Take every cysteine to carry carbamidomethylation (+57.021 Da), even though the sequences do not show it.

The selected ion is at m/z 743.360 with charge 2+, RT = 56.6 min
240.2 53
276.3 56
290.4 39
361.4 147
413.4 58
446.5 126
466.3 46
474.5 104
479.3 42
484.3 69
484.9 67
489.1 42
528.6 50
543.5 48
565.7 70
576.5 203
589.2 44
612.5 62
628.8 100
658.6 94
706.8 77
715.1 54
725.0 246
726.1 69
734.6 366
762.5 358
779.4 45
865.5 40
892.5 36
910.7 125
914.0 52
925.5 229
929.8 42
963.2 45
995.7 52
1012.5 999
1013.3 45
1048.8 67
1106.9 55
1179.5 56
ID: GIW[Trp->Kynurenin]ISYWSQADR - 0.85
Molecular formula: C68H96N18O20
Theoretical neutral mass: 1484.7048 Da
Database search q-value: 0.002
What each peak is: 1012.5 y(8), 734.6 precursor-18(2+), 762.5 y(6), 925.5 y(7), 576.5 y(5), 361.4 y(3) or b(3), 446.5 a(4), 910.7 b(7), 474.5 b(4), 658.6 y(10)(2+), 715.1 y(11)(2+), 543.5 b(5)-18, 1013.3 y(8) isotope, 290.4 y(2)

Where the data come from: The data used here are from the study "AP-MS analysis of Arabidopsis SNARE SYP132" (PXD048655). The sample derives from Arabidopsis thaliana. Experimental condition: material: plasma membrane fraction, GFP-trap co-immunoprecipitate. Digested with trypsin. Fragment spectra were generated by CID and measured on LTQ Orbitrap Elite. Low-resolution MS/MS; allow 0.5 m/z on fragment masses.